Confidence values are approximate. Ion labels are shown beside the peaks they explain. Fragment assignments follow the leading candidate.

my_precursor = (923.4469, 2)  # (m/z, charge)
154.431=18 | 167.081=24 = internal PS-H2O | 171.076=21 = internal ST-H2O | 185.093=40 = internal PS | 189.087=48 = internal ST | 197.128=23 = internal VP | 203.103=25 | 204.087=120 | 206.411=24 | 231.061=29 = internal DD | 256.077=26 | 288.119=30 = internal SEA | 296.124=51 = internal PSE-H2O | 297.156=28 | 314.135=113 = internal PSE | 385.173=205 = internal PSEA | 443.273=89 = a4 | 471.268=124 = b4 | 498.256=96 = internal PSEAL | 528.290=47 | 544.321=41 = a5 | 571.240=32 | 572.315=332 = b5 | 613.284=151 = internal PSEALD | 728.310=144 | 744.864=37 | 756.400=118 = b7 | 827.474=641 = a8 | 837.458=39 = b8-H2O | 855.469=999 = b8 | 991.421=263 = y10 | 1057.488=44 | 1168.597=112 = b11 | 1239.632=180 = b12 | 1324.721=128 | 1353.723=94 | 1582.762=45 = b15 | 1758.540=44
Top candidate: RSQVTPSVPSEALDDSTG - probable
Modified residues: none
Formula: C75H124N22O32
Monoisotopic mass: 1844.8752 Da
Precursor mass error: +2.2 ppm
Bond coverage: 7 of 17
Neutral mass: 1844.879 Da
Order not shown by the fragments: R1-V4, P6-S7, P9-E11, L13-D15, S16-G18

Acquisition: Which protease was used? None; the peptides were measured undigested. Instrument of acquisition: Q Exactive.